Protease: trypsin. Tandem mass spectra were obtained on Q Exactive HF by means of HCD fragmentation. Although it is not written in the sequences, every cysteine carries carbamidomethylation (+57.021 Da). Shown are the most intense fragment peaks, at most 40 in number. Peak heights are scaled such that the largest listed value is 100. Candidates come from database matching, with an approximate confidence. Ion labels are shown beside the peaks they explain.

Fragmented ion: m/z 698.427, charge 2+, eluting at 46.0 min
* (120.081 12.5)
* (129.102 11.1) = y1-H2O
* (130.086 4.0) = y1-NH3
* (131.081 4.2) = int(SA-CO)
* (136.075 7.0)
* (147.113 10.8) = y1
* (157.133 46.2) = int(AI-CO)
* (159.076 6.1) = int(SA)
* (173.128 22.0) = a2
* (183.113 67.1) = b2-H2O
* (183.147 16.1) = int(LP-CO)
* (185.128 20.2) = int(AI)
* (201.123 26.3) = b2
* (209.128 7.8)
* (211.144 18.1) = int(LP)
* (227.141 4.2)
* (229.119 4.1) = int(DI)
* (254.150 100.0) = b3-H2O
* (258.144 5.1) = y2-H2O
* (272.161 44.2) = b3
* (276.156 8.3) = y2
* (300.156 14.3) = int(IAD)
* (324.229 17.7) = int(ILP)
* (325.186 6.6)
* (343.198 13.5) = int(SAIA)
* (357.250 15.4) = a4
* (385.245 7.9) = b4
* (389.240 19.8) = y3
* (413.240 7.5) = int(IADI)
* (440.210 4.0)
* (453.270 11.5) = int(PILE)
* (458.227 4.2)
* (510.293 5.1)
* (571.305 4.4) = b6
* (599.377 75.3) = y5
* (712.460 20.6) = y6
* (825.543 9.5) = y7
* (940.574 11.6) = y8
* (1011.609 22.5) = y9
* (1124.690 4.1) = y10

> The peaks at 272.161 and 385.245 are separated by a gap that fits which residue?
The spacing of 113.084 matches leucine or isoleucine (L/I), whose residue mass is 113.084.

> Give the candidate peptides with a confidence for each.
ISAIADILPILEK (0.99)

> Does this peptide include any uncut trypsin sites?
No missed cleavages.